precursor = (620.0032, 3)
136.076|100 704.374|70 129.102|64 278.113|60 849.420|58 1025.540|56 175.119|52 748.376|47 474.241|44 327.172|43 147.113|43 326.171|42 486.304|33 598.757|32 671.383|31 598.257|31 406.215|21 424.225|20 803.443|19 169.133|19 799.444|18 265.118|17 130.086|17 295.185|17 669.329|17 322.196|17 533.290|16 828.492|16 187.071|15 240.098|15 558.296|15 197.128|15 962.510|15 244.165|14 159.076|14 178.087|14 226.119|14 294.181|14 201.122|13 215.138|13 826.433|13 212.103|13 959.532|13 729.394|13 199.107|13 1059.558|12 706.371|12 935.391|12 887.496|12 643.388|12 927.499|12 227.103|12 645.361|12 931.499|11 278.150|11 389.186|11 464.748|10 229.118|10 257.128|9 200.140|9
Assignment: RKDSAIQQQVANLQMK
Confidence: 99%
Modifications: none
Calculated monoisotopic mass: 1856.9891 Da
Error: -0.7 ppm
Bond coverage: 9 of 15
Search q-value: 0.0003
Source protein: Cytoplasmic dynein 1 heavy chain 1 (Dync1h1, Q9JHU4)
Organism: Mus musculus
Observed mass: 1856.988 Da
Order taken from the database: R1-A5, A11-L13
Ion assignments: 704.37 = y6, 129.10 = y1-H2O, 147.11 = y1, 671.38 = b6, 406.22 = y3, 803.44 = y7, 799.44 = b7, 130.09 = y1-NH3, 558.30 = b5, 1059.56 = y9, 643.39 = a6, 927.50 = b8, 931.50 = y8, 278.15 = y2, 389.19 = y3-NH3

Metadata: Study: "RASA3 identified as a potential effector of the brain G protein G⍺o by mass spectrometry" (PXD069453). The analysed material came from Mus musculus. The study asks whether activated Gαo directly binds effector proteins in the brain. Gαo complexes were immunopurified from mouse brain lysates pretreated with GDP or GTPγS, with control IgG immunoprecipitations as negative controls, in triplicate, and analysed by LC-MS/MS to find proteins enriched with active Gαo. Sample conditions: material: whole brain lysate immunoprecipitate; treatment: anti-Gαo IP, GDP; dose: 100 µM nucleotide; extract: gel plug in-gel tryptic digest. Proteins were digested with trypsin. Recorded on Q Exactive Plus.